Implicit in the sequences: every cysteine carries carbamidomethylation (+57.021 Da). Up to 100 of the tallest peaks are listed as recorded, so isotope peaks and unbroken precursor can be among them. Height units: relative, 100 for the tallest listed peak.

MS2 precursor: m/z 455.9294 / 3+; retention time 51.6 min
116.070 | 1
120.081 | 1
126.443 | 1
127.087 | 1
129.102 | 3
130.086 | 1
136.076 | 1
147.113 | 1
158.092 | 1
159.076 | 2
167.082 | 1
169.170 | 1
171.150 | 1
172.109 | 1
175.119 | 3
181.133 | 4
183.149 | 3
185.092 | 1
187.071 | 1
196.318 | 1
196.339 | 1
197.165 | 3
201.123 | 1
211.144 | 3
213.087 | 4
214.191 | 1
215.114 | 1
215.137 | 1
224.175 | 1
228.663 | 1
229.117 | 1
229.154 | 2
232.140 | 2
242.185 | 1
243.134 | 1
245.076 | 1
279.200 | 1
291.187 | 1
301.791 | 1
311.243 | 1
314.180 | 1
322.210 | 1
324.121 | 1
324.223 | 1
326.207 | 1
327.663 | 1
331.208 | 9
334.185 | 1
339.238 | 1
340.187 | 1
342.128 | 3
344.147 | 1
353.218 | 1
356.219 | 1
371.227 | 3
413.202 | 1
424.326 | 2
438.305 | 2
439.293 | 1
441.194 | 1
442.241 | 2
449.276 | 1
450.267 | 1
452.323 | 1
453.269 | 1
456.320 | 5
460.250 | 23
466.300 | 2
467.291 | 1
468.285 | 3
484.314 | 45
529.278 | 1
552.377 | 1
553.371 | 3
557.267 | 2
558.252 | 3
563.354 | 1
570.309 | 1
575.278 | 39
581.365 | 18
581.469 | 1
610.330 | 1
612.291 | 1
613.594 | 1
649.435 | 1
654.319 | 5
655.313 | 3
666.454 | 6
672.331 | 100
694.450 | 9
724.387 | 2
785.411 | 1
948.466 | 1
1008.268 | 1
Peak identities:
* 175.119 = y1
* 232.140 = y2
* 331.208 = y3
* 460.250 = y4
* 575.278 = y5
* 672.331 = y6
* 785.411 = y7
* 242.185 = b2
* 371.227 = b3
* 484.314 = b4
* 581.365 = b5
* 291.187 = b5^2
* 694.450 = b6
* 158.092 = y1-NH3
* 215.114 = y2-NH3
* 314.180 = y3-NH3
* 442.241 = y4-H2O
* 557.267 = y5-H2O
* 558.252 = y5-NH3
* 654.319 = y6-H2O
* 327.663 = y6-H2O^2
* 224.175 = b2-H2O
* 353.218 = b3-H2O
* 466.300 = b4-H2O
* 467.291 = b4-NH3
* 563.354 = b5-H2O
* 214.191 = a2
* 456.320 = a4
* 553.371 = a5
* 666.454 = a6
* 183.149 = internal IP-CO
* 185.092 = internal PN[+0.9840]-CO
* 201.123 = internal EV-CO
* 211.144 = internal IP
* 213.087 = internal PN[+0.9840]
* 215.137 = internal IE-CO
* 229.117 = internal EV
* 243.134 = internal IE
* 245.076 = internal N[+0.9840]E
* 324.121 = internal PN[+0.9840]E-H2O
* 340.187 = internal EIP
* 342.128 = internal PN[+0.9840]E
* 344.147 = internal N[+0.9840]EV
* 356.219 = internal IEI
* 453.269 = internal IEIP
Likeliest peptide: KIEIPLPN[+0.9840]EVGR
Certainty: near certain
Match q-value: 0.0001; Species: Sordaria macrospora; Observed mass: 1364.766 Da; Residues the ladder does not order: K1-I2

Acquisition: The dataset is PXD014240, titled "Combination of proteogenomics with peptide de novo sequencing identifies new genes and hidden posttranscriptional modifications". The biological source of the sample is Sordaria macrospora. Conditions of this sample: strain: R19027 (wild type); genotype: wild type; genome: PRJNA391581; material: mycelium; time: 7 days; medium: BMM liquid medium; method: trypsin digestion, pH 8. Proteins were cut into peptides with trypsin.